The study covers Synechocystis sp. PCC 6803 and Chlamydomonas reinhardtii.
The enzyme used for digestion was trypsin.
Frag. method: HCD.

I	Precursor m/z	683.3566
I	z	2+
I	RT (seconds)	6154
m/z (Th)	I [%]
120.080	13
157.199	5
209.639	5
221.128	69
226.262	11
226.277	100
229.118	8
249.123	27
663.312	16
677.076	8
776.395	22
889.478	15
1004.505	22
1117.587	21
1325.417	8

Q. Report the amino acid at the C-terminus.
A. Lysine, i.e. K.

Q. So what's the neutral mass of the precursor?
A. The m/z less the proton mass (1.00728), all multiplied by 2, is 1364.699 Da.

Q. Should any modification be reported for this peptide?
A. Yes (carbamidomethylation on C7).

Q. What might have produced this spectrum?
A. TFLDLIC(cam)EQVK (0.99)

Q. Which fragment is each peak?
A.
221.128,a2
249.123,b2
776.395,y6
1004.505,y8
1117.587,y9
663.312,y5
889.478,y7
120.080,immonium F
229.118,int(LD)